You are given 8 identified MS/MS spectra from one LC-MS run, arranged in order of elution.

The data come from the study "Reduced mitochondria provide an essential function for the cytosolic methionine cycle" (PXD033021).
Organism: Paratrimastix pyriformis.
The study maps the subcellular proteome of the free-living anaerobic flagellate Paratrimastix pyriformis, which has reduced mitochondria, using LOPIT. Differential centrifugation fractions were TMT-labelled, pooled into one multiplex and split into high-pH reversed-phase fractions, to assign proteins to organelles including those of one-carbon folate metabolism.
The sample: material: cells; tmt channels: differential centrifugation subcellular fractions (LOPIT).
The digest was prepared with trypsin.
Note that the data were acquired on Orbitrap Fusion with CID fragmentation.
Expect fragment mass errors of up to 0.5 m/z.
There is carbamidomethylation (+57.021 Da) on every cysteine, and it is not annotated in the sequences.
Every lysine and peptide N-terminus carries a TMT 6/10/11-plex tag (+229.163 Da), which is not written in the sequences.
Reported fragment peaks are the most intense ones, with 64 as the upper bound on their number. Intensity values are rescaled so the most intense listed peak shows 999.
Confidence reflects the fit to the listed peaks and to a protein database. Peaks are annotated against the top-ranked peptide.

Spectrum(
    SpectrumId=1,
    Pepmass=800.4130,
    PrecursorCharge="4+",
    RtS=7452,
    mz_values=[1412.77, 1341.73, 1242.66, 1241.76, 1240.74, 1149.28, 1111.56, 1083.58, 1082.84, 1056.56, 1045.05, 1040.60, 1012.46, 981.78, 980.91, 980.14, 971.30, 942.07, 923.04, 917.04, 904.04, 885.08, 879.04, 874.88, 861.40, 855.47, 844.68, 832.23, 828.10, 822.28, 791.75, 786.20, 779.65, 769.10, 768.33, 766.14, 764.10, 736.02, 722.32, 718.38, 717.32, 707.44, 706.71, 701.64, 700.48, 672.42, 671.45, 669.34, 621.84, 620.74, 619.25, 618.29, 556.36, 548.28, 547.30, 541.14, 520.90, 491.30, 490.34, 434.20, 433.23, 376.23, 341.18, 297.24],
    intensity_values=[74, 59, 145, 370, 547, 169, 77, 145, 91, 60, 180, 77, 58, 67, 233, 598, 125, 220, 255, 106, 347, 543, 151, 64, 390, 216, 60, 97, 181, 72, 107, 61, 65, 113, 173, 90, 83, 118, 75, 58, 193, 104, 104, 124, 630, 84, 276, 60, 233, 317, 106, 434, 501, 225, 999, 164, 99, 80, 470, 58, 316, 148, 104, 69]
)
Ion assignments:
| m/z | ion |
|---|---|
| 547.30 | y4+ |
| 700.48 | b5+ |
| 980.14 | y18++ |
| 1240.74 | b10+ |
| 556.36 | b9++ |
| 490.34 | y3+ |
| 618.29 | y5+ |
| 620.74 | b10++ |
| 433.23 | y2+ |
| 548.28 | y4+ isotope |
| 717.32 | y6+ |
| 376.23 | y1+ |
| 701.64 | b5+ isotope |
| 619.25 | y5+ isotope |
| 520.90 | b8++ |
| 832.23 | y15++ |
| 1082.84 | b20++ |
| 491.30 | y3+ isotope |
| 1040.60 | b8+ |
| 1111.56 | b9+ |
| 669.34 | b11++ |
| 718.38 | y6+ isotope |
| 434.20 | y2+ isotope |
Peptide call: IGTAQPDQAEPAQGTAQEAAMWVAGGGK
Probability: 0.90

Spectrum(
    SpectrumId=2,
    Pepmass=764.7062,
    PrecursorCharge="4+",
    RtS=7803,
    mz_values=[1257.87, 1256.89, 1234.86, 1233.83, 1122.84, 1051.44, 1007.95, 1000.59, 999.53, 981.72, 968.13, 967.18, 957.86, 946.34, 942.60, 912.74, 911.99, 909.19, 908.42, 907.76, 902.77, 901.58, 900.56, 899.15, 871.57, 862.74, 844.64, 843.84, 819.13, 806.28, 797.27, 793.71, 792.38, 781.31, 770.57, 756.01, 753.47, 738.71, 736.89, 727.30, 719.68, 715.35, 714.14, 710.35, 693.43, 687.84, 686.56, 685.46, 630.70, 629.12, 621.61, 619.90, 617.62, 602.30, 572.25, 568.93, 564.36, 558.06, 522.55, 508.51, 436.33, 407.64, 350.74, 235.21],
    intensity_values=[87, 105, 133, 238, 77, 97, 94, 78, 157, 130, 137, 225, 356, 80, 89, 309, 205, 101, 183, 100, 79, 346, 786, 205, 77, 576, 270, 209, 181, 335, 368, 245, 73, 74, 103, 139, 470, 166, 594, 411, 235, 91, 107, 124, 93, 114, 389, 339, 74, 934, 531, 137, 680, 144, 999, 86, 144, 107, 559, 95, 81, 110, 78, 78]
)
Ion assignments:
| m/z | ion |
|---|---|
| 572.25 | b6++ |
| 629.12 | y9++ or y3+ |
| 900.56 | b12++ |
| 736.89 | y11++ |
| 522.55 | b5++ |
| 621.61 | b7++ |
| 957.86 | y15++ |
| 685.46 | b8++ |
| 793.71 | y12++ |
| 843.84 | y13++ |
| 899.15 | y14-H2O++ |
| 908.42 | y14++ |
| 564.36 | y8++ |
| 407.64 | b3++ |
| 1256.89 | y9+ |
| 693.43 | y10++ |
| 942.60 | y6+ |
| 1257.87 | y9+ isotope |
| 436.33 | y5++ |
| 350.74 | b2++ |
| 871.57 | y5+ |
| 792.38 | b10++ |
Peptide call: KIITEVVQTLSEENAAEIKPR
Probability: 0.99

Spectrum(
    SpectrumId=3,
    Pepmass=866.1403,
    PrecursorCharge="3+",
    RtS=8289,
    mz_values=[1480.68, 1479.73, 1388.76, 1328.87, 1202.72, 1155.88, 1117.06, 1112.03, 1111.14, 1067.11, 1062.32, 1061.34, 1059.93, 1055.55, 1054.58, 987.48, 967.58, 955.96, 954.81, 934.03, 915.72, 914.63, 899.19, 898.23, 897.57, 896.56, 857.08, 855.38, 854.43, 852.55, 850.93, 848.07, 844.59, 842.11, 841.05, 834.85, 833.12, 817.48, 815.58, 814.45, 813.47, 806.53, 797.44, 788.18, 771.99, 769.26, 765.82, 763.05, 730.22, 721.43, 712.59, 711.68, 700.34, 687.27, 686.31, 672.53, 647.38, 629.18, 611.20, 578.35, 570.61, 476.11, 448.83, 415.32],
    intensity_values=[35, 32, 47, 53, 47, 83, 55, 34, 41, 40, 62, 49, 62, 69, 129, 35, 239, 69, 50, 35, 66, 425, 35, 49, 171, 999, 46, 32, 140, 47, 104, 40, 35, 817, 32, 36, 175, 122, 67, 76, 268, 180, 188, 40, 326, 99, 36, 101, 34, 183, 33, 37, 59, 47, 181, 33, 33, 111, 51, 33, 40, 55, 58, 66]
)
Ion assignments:
| m/z | ion |
|---|---|
| 896.56 | y8+ |
| 842.11 | y16++ |
| 914.63 | b8+ |
| 771.99 | b14++ |
| 813.47 | b7+ |
| 967.58 | y9+ |
| 721.43 | b13++ |
| 686.31 | y6+ |
| 806.53 | b15-H2O++ |
| 833.12 | y16-H2O++ |
| 897.57 | y8+ isotope |
| 1054.58 | y10+ |
| 850.93 | b16++ |
| 763.05 | b14-H2O++ |
| 1155.88 | y11+ |
| 814.45 | b7+ isotope |
| 1055.55 | y10+ isotope |
| 915.72 | b8+ isotope |
| 700.34 | b6+ |
| 1328.87 | b12+ |
| 687.27 | y6+ isotope |
| 578.35 | y11++ |
Peptide call: ATGAGLLTPDSDLTSAPLPLAETR
Probability: 0.90

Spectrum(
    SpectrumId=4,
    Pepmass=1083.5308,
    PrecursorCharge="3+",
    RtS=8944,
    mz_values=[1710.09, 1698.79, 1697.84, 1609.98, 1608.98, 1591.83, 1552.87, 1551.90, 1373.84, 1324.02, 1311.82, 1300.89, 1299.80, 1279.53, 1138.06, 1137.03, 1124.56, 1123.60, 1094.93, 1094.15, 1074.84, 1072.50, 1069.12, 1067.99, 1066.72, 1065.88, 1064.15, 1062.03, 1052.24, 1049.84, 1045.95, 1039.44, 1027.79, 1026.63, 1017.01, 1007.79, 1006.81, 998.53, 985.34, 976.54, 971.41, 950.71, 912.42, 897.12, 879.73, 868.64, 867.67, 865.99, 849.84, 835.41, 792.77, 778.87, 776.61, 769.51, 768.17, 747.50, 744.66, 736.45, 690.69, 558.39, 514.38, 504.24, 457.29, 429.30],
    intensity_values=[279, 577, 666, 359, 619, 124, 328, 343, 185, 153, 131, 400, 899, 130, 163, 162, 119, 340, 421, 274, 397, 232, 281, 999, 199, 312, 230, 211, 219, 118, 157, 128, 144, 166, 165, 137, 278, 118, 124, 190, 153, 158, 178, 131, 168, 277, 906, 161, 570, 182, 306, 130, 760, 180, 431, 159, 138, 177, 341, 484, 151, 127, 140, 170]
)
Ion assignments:
| m/z | ion |
|---|---|
| 776.61 | y12++ |
| 1697.84 | b12+ |
| 1698.79 | b12+ isotope |
| 849.84 | b12++ |
| 1551.90 | y12+ |
| 1123.60 | y8+ |
| 1552.87 | y12+ isotope |
| 792.77 | b11++ |
| 1006.81 | b15++ |
| 976.54 | y7+ |
| 736.45 | b10++ |
| 1137.03 | b17++ |
| 971.41 | b14++ |
| 1324.02 | b21++ |
| 514.38 | b2+ |
| 1311.82 | b9+ |
| 504.24 | y2+ |
| 1124.56 | y8+ isotope |
Peptide call: HFFGFTDDDCLLPM(+15.99)AIFNGSDVQK
Probability: 0.99

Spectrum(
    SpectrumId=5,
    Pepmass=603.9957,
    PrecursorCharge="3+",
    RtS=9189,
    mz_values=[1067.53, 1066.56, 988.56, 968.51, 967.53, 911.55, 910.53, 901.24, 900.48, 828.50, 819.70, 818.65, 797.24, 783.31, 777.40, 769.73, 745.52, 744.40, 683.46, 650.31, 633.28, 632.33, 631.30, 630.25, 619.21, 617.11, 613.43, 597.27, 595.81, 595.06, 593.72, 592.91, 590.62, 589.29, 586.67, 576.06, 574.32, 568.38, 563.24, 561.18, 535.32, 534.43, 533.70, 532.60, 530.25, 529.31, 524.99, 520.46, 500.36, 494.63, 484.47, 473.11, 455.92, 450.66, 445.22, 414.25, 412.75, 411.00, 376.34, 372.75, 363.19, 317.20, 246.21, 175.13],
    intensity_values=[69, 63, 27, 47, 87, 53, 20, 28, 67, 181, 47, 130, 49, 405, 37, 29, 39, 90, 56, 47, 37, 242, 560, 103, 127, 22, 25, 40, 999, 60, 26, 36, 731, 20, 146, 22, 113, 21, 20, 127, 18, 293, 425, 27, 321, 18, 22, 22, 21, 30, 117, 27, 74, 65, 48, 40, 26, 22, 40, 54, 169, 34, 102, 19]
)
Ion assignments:
| m/z | ion |
|---|---|
| 590.62 | b9++ |
| 631.30 | y6+ |
| 533.70 | b8++ |
| 783.31 | b13++ |
| 818.65 | b14++ |
| 619.21 | b10++ |
| 484.47 | b7++ |
| 574.32 | y5+ |
| 246.21 | y2+ |
| 744.40 | y7+ |
| 967.53 | b7+ |
| 900.48 | y9+ |
| 450.66 | y9++ |
| 1066.56 | b8+ |
| 683.46 | b11++ |
| 372.75 | y7++ |
| 445.22 | y4+ |
| 650.31 | b4+ |
| 968.51 | b7+ isotope |
| 745.52 | y7+ isotope |
| 563.24 | b3+ |
| 910.53 | b6+ |
| 175.13 | y1+ |
Peptide call: DFASFLGVLGEQAAR
Probability: 0.99

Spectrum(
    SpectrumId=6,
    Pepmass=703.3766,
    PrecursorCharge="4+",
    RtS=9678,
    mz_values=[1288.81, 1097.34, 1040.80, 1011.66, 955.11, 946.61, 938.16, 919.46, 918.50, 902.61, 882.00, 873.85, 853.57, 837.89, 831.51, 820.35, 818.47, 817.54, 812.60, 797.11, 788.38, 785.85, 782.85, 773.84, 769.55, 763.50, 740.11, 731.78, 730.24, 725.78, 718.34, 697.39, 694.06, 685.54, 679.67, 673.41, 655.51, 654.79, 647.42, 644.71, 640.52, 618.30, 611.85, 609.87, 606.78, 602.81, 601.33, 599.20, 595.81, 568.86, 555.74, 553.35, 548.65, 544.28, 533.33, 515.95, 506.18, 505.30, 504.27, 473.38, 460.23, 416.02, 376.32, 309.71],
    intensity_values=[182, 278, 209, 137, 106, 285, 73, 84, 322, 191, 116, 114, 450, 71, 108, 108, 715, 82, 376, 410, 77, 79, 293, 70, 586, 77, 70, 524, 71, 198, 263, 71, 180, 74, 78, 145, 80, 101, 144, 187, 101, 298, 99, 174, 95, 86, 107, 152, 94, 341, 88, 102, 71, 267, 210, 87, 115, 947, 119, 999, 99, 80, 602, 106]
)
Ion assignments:
| m/z | ion |
|---|---|
| 505.30 | y2+ |
| 376.32 | y1+ |
| 731.78 | y4+ or b12-H2O++ |
| 853.57 | b14++ |
| 797.11 | b13++ |
| 568.86 | b9++ |
| 618.30 | y3+ |
| 1097.34 | b19++ |
| 902.61 | b7+ or y6-NH3+ |
| 609.87 | y9++ |
| 882.00 | b15++ |
| 506.18 | y2+ isotope |
| 873.85 | y14++ |
| 831.51 | b6+ |
| 955.11 | y15++ |
| 309.71 | y3++ |
| 553.35 | y8++ |
| 837.89 | y13++ |
Peptide call: VCGEGVAYASQQILGEMGLLEK
Probability: 0.99

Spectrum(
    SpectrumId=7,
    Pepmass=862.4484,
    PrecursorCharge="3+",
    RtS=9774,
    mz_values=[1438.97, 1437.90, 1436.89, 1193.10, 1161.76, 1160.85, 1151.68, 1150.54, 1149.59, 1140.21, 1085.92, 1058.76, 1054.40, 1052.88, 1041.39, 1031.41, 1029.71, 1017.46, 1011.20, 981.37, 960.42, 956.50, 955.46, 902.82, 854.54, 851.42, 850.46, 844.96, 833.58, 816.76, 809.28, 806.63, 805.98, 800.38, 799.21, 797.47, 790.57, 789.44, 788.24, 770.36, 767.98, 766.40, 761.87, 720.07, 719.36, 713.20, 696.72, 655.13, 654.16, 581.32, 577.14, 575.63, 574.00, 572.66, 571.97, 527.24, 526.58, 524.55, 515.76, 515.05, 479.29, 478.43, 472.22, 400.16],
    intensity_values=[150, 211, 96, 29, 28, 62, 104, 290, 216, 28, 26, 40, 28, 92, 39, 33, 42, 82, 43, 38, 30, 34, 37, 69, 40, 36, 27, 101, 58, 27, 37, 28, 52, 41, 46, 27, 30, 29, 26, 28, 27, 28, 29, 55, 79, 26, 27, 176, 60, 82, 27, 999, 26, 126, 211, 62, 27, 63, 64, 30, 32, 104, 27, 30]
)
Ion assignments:
| m/z | ion |
|---|---|
| 575.63 | y13++ |
| 1149.59 | y13+ |
| 478.43 | y11++ |
| 1436.89 | b10+ |
| 1052.88 | y12+ |
| 581.32 | b8++ |
| 1160.85 | b8+ |
| 1029.71 | b7-H2O+ |
| 955.46 | y11+ |
| 1161.76 | b8+ isotope |
Peptide call: DPPFIFTIFEPPPPGAGEGGASR
Probability: 0.90

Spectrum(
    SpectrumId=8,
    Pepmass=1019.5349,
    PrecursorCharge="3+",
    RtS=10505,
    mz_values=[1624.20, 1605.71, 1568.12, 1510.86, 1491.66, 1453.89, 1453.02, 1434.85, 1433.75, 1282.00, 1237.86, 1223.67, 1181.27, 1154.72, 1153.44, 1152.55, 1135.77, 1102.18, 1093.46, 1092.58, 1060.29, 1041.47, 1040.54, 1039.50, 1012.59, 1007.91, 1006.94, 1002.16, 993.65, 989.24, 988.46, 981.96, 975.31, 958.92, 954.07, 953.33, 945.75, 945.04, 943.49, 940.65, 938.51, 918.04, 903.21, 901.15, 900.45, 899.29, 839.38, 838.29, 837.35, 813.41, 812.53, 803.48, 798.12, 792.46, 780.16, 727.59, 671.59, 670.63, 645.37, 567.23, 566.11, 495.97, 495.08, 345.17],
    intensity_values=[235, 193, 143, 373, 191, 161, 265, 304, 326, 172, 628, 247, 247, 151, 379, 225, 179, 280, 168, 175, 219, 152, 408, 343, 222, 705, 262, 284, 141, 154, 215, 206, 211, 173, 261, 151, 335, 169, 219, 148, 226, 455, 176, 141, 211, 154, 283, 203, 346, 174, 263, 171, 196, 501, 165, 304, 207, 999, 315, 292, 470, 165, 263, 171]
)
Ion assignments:
| m/z | ion |
|---|---|
| 670.63 | b11++ |
| 566.11 | y4+ |
| 837.35 | y7+ |
| 1039.50 | y9+ |
| 1433.75 | y13+ |
| 1434.85 | y13+ isotope |
| 812.53 | b15++ |
| 495.08 | y3+ |
| 1223.67 | y11+ |
| 938.51 | y8+ |
| 1152.55 | y10+ |
| 1012.59 | b8+ |
| 1060.29 | b20++ |
| 838.29 | y7+ isotope |
| 958.92 | y19++ |
| 1282.00 | b25++ |
| 780.16 | y6+ |
| 899.29 | b7+ |
| 953.33 | b18++ |
Peptide call: EPAMLGALQQALGGGPLALTTGTLACCR
Probability: 0.90